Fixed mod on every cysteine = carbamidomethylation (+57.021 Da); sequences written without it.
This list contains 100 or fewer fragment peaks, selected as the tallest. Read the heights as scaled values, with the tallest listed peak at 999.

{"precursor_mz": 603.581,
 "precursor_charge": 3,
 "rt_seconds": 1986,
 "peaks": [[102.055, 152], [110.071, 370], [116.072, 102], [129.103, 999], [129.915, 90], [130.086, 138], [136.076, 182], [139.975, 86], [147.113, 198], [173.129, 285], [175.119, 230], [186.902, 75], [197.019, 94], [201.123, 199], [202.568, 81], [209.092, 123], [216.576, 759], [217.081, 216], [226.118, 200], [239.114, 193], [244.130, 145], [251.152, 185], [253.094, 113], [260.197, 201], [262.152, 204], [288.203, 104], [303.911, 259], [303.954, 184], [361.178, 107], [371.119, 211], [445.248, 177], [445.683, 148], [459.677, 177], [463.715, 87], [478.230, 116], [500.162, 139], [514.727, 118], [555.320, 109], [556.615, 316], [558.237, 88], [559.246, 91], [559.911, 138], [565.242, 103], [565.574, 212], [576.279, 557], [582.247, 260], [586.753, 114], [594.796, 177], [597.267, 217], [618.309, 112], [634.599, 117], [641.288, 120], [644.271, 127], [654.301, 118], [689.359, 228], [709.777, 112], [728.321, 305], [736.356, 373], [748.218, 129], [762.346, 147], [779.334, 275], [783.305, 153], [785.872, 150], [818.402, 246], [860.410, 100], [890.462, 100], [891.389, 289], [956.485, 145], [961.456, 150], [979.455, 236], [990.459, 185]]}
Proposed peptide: DKM[Oxidation]MN[Deamidated]GSHYSYSESR (50%) or DKMM[Oxidation]N[Deamidated]GSHYSYSESR (50%)
Protein's organism: Mus musculus
Annotation under the best match: E immonium (102.055), H immonium (110.071), Y immonium (136.076), y1 (175.119), b2-H2O (226.118), b2 (244.130), b4-NH3^2 (253.094), y2 (262.152), b8^2 (459.677), y4 (478.230), y8^2 (514.727), y9^2 (558.237), y14^3 (565.242), prec-CH4SO^3 (582.247), y10^2 (586.753), y5 (641.288), y11^2 (644.271), b12^2 (709.777), y6 (728.321), y13^2 (783.305), y7 (891.389)

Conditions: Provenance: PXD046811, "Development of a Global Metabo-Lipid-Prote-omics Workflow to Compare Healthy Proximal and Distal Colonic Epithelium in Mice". Taxonomy: Mus musculus. Conditions of this sample: genotype: wild type; health: healthy. Proteolytic enzyme: trypsin. Run on Q Exactive HF-X, fragmented with HCD.